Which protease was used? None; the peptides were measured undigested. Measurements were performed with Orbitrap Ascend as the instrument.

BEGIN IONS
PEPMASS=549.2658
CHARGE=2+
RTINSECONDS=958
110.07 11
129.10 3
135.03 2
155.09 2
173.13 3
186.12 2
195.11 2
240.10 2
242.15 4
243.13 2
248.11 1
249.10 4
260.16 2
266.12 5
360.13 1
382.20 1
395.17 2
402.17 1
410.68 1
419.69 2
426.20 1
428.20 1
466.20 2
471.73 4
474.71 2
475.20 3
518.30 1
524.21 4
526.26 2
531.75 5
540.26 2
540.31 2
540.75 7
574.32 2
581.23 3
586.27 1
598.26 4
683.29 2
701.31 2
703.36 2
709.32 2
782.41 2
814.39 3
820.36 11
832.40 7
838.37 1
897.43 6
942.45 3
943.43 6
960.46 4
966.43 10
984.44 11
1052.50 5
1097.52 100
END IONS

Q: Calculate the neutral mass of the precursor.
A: Using (m/z − 1.00728) × 2, the mass is 1096.517 Da.

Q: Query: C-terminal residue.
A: Leucine or isoleucine, L/I.

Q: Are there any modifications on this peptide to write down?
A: No modifications to list.

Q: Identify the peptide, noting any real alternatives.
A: HQEEGKEQL, 99%

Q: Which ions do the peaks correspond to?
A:
imm. H	110.07
y2-H2O+	242.15
y2-NH3+	243.13
b2-H2O+	248.11
b2-NH3+	249.10
y2+	260.16
b2+	266.12
b3+	395.17
b7-H2O++	410.68
b7++	419.69
y8-H2O++	471.73
b8-H2O++	474.71
b8-NH3++	475.20
b4+	524.21
prec-H2O++	540.26
prec-NH3++	540.75
y5+	574.32
b5+	581.23
y6+	703.36
b6+	709.32
y7-H2O+	814.39
b7-H2O+	820.36
y7+	832.40
b7+	838.37
y8-H2O+	942.45
y8-NH3+	943.43
y8+	960.46
b8+	966.43
prec+	1097.52

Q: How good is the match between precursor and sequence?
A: The computed m/z is 549.2647; the error is therefore +2.0 ppm.

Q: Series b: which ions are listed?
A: b2, b3, b4, b5, b6, b7 and b8.

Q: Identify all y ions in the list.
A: y2, y5, y6, y7 and y8.

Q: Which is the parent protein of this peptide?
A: Ubiquitin carboxyl-terminal hydrolase 4 (USP4, Q13107), residues 666 to 674.